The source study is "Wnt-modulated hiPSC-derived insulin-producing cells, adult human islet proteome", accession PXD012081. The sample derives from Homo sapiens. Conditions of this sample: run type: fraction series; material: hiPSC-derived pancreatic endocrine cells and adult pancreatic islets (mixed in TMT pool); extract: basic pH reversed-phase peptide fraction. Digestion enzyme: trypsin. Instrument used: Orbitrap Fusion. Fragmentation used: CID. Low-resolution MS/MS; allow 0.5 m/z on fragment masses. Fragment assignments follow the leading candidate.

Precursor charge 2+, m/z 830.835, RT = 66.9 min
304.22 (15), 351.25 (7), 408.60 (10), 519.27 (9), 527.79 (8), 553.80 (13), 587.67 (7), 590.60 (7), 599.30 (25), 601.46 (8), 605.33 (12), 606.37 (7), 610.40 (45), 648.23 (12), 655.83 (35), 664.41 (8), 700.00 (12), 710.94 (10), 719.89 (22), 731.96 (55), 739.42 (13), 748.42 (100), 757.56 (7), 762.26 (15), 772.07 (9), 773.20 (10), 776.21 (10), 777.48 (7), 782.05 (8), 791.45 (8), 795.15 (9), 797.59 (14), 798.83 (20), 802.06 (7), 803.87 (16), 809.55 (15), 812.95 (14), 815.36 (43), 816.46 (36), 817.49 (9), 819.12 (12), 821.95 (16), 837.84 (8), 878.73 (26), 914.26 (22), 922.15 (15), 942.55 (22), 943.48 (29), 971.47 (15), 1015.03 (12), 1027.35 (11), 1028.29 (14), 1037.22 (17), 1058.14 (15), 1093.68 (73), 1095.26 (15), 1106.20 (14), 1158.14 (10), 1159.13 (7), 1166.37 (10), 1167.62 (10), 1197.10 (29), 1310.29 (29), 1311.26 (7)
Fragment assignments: 1310.29 [b(8)] | 1197.10 [b(7)] | 1037.22 [b(6)] | 821.95 [prec-H2O++] | 922.15 [b(5)] | 762.26 [b(4)] | 648.23 [b(3)] | 519.27 [b(2)] | 1311.26 [b(8) iso1] | 351.25 [y(3)]
Best match: [+229.1629]-EC[+57.0215]ENC[+57.0215]DC[+57.0215]LQGF, fairly high, 90%
Monoisotopic mass: 1659.6530 Da | Protein: Tubulin beta-3 chain (TUBB3, Q13509) | Position in protein: 123-133 | Neutral mass: 1659.655 Da | Cleavage: one end was not made by the enzyme | Stretches of unproven order: E1-C2, Q9-F11